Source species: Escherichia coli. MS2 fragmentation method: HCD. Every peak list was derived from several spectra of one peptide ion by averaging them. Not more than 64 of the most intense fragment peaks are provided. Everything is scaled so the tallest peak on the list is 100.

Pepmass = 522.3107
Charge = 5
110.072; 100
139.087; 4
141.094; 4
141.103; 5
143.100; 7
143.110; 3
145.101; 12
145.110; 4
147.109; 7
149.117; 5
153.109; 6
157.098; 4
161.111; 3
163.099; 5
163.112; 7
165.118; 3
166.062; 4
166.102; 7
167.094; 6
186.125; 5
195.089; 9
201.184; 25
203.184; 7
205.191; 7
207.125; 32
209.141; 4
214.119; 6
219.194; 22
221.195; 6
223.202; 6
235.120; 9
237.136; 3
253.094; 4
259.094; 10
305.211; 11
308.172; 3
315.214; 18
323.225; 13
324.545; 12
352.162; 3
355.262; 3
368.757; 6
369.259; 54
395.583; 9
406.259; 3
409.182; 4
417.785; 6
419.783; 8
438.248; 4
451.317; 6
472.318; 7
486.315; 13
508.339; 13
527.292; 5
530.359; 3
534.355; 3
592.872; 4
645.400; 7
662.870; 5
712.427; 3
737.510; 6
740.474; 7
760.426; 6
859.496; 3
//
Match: (+304.21)-K(+304.21)PHVNVGTIGHVDHGK(+304.21) - 0.99
Mods: an iTRAQ 8-plex tag on the N-terminus, an iTRAQ 8-plex tag on K1 and an iTRAQ 8-plex tag on K16
Calculated mass: 2606.5173 Da
Fragment assignments: 451.32 = y1, 508.34 = y2, 645.40 = y3, 760.43 = y4, 859.50 = y5, 527.29 = y7(2+), 662.87 = y10(2+), 737.51 = b1, 369.26 = b1(2+), 417.79 = b2(2+), 486.32 = b3(2+), 324.55 = b3(3+), 592.87 = b5(2+), 395.58 = b5(3+), 157.10 = int VG, 167.09 = int GH-CO, 186.13 = int VN-CO, 195.09 = int GH, 207.13 = int PH-CO, 209.14 = int HV-CO, 214.12 = int VN, 235.12 = int PH, 237.14 = int HV, 253.09 = int DH, 308.17 = int IGH, 352.16 = int HVD, 409.18 = int GHVD, 110.07 = imm H, 305.21 = tag ion